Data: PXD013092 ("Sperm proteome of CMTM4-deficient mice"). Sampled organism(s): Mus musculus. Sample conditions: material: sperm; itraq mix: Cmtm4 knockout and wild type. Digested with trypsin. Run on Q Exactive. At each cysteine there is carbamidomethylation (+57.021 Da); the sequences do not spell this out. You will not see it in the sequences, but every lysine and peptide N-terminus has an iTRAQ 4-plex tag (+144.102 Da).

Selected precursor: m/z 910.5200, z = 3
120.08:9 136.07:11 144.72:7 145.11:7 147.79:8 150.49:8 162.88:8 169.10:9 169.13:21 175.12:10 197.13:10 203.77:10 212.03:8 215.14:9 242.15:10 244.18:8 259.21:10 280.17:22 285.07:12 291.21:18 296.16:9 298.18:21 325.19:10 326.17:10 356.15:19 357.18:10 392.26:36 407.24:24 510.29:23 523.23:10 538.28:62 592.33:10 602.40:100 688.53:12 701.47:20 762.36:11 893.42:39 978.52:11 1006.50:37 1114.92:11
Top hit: VYMPEEIPVTLTQAQLAVPLTK
Reliability: 90%
PTMs: only the fixed ones; Calculated monoisotopic mass: 2728.5329 Da; Share of listed intensity explained: 71%; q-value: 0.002; Protein match: IQ domain-containing protein N (Iqcn, A0A1D5RMD1); Taxon: Mus musculus; Observed mass: 2728.538 Da
Assignments: y1 291.21, y2 392.26, y4 602.40, y5 701.47, b1 244.18, b2 407.24, b3 538.28, b6 893.42, b7 1006.50, a3 510.29, int PV-CO 169.13, int PV 197.13, int TL 215.14, int QL 242.15, int PVT-H2O 280.17, int PVT 298.18, int PEE 356.15, imm(Y) 136.07, intact tag 145.11